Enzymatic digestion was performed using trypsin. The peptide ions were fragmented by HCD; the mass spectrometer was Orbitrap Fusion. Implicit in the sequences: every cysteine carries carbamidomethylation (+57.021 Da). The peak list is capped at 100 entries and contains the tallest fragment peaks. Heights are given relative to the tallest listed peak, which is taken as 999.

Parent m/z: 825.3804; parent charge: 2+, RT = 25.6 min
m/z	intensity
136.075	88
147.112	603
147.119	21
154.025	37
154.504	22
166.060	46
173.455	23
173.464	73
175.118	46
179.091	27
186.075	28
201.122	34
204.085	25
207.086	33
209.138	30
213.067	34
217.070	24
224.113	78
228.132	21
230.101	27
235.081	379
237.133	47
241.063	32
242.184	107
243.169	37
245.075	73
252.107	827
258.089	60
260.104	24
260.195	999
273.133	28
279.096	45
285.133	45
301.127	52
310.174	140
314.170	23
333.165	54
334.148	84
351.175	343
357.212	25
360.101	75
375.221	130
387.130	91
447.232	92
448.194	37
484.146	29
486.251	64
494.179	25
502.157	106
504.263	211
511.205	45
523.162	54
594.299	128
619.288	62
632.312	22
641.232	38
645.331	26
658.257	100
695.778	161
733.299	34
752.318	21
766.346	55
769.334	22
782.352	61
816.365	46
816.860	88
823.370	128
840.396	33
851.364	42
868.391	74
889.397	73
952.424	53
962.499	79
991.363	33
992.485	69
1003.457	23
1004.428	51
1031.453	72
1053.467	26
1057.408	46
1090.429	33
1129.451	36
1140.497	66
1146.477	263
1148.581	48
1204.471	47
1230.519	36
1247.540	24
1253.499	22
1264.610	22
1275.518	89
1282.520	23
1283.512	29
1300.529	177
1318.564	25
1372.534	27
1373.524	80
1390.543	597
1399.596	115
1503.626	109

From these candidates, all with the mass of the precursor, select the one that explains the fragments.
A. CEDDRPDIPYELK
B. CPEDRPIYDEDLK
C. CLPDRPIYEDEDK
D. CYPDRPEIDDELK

Selected: B, CPEDRPIYDEDLK. Matches (b and y ions) = 6 for A, 21 for B, 3 for C and 10 for D.

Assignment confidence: 0.99
Ion assignments:
imm Y 136.08
y(1)+ 147.11
y(2)-H2O+ 242.18
y(2)-NH3+ 243.17
internal-ED 245.08
b(2)+ 258.09
y(2)+ 260.20
internal-YD 279.10
y(3)-H2O+ 357.21
internal-DED 360.10
y(3)+ 375.22
b(3)+ 387.13
b(4)-H2O+ 484.15
y(4)-H2O+ 486.25
b(4)+ 502.16
y(4)+ 504.26
internal-YDED 523.16
y(5)+ 619.29
y(10)++ 632.31
b(5)-NH3+ 641.23
b(5)+ 658.26
b(11)++ 695.78
internal-PIYDED 733.30
b(12)++ 752.32
y(6)+ 782.35
parent-H2O++ 816.37
parent-NH3++ 816.86
a(7)+ 840.40
b(7)-NH3+ 851.36
b(7)+ 868.39
y(8)+ 992.49
a(8)+ 1003.46
b(8)+ 1031.45
b(9)-NH3+ 1129.45
b(9)+ 1146.48
y(9)+ 1148.58
b(10)+ 1275.52
b(11)-H2O+ 1372.53
b(11)-NH3+ 1373.52
b(11)+ 1390.54
b(12)+ 1503.63
Probably mixed in: NHVCSTWGDFHYK, 2+, precursor 825.86. Ions: b(2)+ 252.11, y(2)+ 310.17, b(3)+ 351.18, y(3)+ 447.23, b(4)+ 511.21, y(4)+ 594.30, y(6)+ 766.35, y(7)+ 952.42, y(8)+ 1053.47, b(9)+ 1057.41, y(9)+ 1140.50, b(10)+ 1204.47, y(10)+ 1300.53, y(11)+ 1399.60